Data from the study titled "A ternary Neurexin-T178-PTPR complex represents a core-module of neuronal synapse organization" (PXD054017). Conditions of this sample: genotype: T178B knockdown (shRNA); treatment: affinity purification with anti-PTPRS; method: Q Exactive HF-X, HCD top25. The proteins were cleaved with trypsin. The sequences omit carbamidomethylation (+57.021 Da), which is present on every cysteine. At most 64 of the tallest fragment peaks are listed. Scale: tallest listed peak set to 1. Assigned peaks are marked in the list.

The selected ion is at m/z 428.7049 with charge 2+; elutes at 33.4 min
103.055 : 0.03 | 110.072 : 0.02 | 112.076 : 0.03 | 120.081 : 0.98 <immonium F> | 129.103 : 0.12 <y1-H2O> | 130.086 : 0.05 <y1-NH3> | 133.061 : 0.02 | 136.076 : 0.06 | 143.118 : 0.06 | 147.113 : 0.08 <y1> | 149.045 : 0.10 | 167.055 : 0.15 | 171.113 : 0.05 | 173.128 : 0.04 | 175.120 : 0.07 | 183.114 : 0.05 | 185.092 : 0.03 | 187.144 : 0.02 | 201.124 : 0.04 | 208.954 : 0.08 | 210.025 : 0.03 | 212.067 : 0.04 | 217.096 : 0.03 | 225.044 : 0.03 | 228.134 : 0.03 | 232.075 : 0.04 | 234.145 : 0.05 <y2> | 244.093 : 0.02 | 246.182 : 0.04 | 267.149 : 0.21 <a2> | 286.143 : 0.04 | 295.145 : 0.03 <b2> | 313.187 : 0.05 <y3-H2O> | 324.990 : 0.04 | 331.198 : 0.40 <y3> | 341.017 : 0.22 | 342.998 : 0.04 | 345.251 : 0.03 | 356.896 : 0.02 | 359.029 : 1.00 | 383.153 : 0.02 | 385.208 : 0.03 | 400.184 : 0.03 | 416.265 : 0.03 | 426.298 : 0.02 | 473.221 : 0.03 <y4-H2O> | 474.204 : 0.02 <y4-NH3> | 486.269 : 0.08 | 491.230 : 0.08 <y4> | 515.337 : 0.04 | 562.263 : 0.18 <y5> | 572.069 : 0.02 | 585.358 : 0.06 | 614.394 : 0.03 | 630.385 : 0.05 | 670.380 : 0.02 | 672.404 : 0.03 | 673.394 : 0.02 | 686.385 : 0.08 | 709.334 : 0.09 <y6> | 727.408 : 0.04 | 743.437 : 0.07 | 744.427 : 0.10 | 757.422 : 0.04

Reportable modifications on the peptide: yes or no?
The answer is no.

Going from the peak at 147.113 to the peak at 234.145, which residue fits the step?
For a gap of 87.032, the match is serine (S), with residue mass 87.032.

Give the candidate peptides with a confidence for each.
FFACPSK
ID confidence: 99%
Likely co-fragmented peptide: LNDGIVVK, 2+, precursor 429.26. Ions: b2 (228.13), y2 (246.18), y3 (345.25), b4 (400.18), y6 (630.39), y7 (744.43)